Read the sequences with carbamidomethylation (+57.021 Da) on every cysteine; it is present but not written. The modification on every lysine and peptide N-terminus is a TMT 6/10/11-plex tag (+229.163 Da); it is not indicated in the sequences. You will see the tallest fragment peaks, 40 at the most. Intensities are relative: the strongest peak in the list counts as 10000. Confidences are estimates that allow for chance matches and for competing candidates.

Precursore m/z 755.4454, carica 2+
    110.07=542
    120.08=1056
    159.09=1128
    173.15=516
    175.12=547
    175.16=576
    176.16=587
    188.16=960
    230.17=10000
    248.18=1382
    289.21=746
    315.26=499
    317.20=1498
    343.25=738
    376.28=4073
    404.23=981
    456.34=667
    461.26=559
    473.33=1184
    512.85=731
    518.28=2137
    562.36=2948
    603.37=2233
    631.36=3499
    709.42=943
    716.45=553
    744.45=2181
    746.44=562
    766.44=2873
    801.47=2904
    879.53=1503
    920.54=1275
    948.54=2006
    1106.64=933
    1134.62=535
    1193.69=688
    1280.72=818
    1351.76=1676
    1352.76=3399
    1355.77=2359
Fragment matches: 120.08 -> imm F, 159.09 -> imm W, 230.17 -> whole tag, 289.21 -> a1, 317.20 -> b1, 376.28 -> y1, 404.23 -> b2, 461.26 -> b3, 518.28 -> b4, 562.36 -> y2, 603.37 -> a5, 631.36 -> b5, 709.42 -> y3, 716.45 -> a6, 744.45 -> b6, 746.44 -> precursor-H2O++, 766.44 -> y4, 801.47 -> b7, 879.53 -> y5, 920.54 -> a8, 948.54 -> b8, 1134.62 -> b9, 1193.69 -> y9
Hits:
- SSGGLLGFWK, confident
Chemical formula: C66[13C]8H114N14[15N]2O17; Calculated monoisotopic mass: 1508.8757 Da; Mass error: +0.4 ppm; Bonds covered: 9 of 9; Protein match: Pleckstrin homology domain-containing family O member 2 (PLEKHO2, Q8TD55); Species: Homo sapiens; Stretches of unproven order: none

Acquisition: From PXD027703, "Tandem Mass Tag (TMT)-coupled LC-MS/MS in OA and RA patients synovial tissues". Organism(s): Homo sapiens. Experimental condition: run type: fraction series; material: synovial tissue; mixed groups: rheumatoid arthritis pools and osteoarthritis pools; extract: high pH reversed-phase peptide fraction. Protein cleavage by trypsin. These are HCD spectra acquired on Q Exactive.